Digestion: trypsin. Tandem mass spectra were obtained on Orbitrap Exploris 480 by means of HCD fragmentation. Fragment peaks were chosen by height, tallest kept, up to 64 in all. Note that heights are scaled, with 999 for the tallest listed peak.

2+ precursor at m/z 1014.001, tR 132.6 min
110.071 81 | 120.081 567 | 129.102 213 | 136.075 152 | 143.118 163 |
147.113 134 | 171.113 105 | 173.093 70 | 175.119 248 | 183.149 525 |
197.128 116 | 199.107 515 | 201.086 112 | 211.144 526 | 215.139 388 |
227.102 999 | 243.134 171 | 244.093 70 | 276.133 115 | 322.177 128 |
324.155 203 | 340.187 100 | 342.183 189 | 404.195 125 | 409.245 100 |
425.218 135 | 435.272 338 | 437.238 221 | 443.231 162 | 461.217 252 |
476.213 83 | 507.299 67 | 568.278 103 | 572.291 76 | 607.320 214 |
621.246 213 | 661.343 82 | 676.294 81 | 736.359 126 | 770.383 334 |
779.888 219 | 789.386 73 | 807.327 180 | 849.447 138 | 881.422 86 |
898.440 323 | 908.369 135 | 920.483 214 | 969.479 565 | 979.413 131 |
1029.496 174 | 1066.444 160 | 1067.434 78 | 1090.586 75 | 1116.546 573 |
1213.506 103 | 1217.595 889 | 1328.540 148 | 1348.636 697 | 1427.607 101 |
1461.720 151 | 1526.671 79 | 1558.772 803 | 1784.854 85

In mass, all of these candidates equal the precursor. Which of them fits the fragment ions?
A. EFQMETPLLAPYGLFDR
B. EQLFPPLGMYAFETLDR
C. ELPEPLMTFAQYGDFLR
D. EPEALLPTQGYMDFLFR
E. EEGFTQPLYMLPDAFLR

C: ELPEPLMTFAQYGDFLR. Series b and y, matched ions: 3 for A, 1 for B, 15 for C, 3 for D and 2 for E.

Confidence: very strong
What each peak is:
120.08	imm(F)
136.08	imm(Y)
175.12	y1
183.15	int LP-CO
199.11	int PE-CO
211.14	int LP
215.14	a2
227.10	int PE
243.13	b2
322.18	b3-H2O
324.16	int PEP
340.19	b3
342.18	int PLM
435.27	y3
437.24	int LPEP
443.23	int PLMT
568.28	int PEPLM
607.32	y5
770.38	y6
779.89	y13 2+
881.42	y7-NH3
898.44	y7
969.48	y8
1116.55	y9
1217.60	y10
1348.64	y11
1461.72	y12
1558.77	y13
1784.85	y15
Likely interfering peptide: EAFQEALAAAGDKLVVVDFSATWC(+57.02)GPC(+57.02)K [z=3] - y1 147.11, b2 201.09, y3 404.20, y4 461.22, b4 476.21, y5 621.25, b6 676.29, y6 807.33, y7 908.37, y8 979.41, y9 1066.44, y10 1213.51, y11 1328.54, y12 1427.61, y13 1526.67